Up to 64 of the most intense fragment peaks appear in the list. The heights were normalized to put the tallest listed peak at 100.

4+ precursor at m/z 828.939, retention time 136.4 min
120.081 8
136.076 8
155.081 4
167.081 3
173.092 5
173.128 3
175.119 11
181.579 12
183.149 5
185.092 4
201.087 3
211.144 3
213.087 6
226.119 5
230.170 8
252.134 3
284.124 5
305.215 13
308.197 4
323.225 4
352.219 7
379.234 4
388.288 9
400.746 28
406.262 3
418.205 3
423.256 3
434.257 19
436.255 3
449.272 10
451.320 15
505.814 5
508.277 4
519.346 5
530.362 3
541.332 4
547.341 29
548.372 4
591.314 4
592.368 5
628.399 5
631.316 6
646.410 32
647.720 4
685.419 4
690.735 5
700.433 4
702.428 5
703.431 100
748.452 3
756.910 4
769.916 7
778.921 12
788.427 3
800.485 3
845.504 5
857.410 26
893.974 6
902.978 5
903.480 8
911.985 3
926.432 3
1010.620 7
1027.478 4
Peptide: (+304.21)-ELVGPPLAETVFTPK(+304.21)TS(+79.97)PENVQDR
Certainty: very likely, 95%
Chemical formula: C132[13C]14H237N32[15N]4O48P; Intensity explained: 63%; Protein match: E3 SUMO-protein ligase RanBP2 (RANBP2, P49792); Position in protein: 1384-1407
Peak assignments:
120.081 8 imm. F
136.076 8 unknown
155.081 4 internal GP
167.081 3 unknown
173.092 5 internal AE-CO
173.128 3 unknown
175.119 11 y(1)
181.579 12 unknown
183.149 5 internal PL-CO
185.092 4 unknown
201.087 3 internal AE
211.144 3 internal PL
213.087 6 unknown
226.119 5 unknown
230.170 8 unknown
252.134 3 internal GPP
284.124 5 unknown
305.215 13 cleaved tag
308.197 4 internal PPL
323.225 4 unknown
352.219 7 unknown
379.234 4 internal PPLA
388.288 9 unknown
400.746 28 unknown
406.262 3 a(1)
418.205 3 y(3)
423.256 3 unknown
434.257 19 b(1)
436.255 3 unknown
449.272 10 unknown
451.320 15 unknown
505.814 5 unknown
508.277 4 internal PPLAE
519.346 5 a(2)
530.362 3 internal PK(+304.21)
541.332 4 unknown
547.341 29 b(2)
548.372 4 unknown
591.314 4 unknown
592.368 5 unknown
628.399 5 b(3)-H2O
631.316 6 y(5)
646.410 32 b(3)
647.720 4 unknown
685.419 4 b(4)-H2O
690.735 5 unknown
700.433 4 unknown
702.428 5 unknown
703.431 100 b(4)
748.452 3 unknown
756.910 4 unknown
769.916 7 unknown
778.921 12 y(11)-H3PO4^2+
788.427 3 unknown
800.485 3 b(5)
845.504 5 unknown
857.410 26 y(7)
893.974 6 unknown
902.978 5 y(13)-H3PO4^2+
903.480 8 y(13)-H3PO4^2+ 13C
911.985 3 unknown
926.432 3 y(8)-H3PO4
1010.620 7 b(7)
1027.478 4 y(9)-H3PO4

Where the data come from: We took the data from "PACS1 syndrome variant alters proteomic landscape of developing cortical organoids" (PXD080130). organism=Homo sapiens. Sample details: material: cortical organoids. The protease here was trypsin. Spectra were recorded on Orbitrap Fusion Lumos using HCD fragmentation.